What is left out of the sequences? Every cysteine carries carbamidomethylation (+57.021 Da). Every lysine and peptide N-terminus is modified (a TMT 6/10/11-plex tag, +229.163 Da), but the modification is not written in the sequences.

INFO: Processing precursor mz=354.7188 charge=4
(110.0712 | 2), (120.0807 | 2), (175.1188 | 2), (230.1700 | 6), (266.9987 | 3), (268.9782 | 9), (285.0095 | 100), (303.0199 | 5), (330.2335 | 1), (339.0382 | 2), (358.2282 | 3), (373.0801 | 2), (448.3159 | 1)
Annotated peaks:
ion	m/z
y1 +R	175.12
b1 +Q	358.23
a1	330.23
imm. H	110.07
imm. F	120.08
intact tag	230.17
Rank 1: QIKEFHR
Probability: 90%
PTMs: only the fixed ones | Calculated mass: 1414.8451 Da | Precursor mass error: +0.7 ppm | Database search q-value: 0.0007 | Source protein: Splicing factor 3A subunit 3 (SF3A3, Q12874) | Position in protein: 90-96 | Observed mass: 1414.846 Da | Order not fixed by the main ion series: I2-H6

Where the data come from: Sample origin: Homo sapiens. Sample details: material: esophageal biopsy; multiplexed: Barrett's esophagus, paired adjacent normal and non-Barrett's control biopsies. Digestion was done with trypsin. For these measurements the instrument was Q Exactive HF-X. These are deconvoluted peaks, so an ion of higher charge, the precursor included, can appear at its 1+ m/z.